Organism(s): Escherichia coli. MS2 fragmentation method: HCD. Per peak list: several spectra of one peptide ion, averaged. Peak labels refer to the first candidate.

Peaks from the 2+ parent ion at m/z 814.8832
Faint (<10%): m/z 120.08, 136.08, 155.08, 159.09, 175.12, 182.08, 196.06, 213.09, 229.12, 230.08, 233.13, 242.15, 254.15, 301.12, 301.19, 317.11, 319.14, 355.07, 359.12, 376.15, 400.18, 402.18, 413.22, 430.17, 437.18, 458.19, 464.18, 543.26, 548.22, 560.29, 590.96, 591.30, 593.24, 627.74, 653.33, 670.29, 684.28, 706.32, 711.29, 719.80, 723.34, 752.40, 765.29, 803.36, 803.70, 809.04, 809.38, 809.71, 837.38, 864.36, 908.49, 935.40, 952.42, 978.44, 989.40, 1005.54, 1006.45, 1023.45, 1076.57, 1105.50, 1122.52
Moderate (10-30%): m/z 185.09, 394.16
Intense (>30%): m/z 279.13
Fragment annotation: 182.08 is y1, 279.13 is y2, 394.16 is y3, 242.15 is b2, 413.22 is b4, 560.29 is b5, 723.34 is b6, 952.42 is b8, 1023.45 is b9, 1122.52 is b10, 376.15 is y3-H2O, 543.26 is b5-NH3, 706.32 is b6-NH3, 935.40 is b8-NH3, 1105.50 is b10-NH3, 185.09 is internal-DP-CO, 213.09 is internal-DP, 229.12 is internal-ID, 230.08 is internal-ND, 301.12 is internal-NDA, 319.14 is internal-GNF, 400.18 is internal-NDAV, 464.18 is internal-YNDA, 120.08 is F immonium, 136.08 is Y immonium
Ranking:
- LQGNFYNDAVIDPY (prob. 99%)
Chemical formula: C75H105N17O24
Share of listed intensity explained: 66%
Protein match: Ferrichrome outer membrane transporter/phage receptor (fhuA, P06971)
Location: 144-157
Species: Escherichia coli
Stretches of unproven order: L1-Q2, G3-N4, N7-D8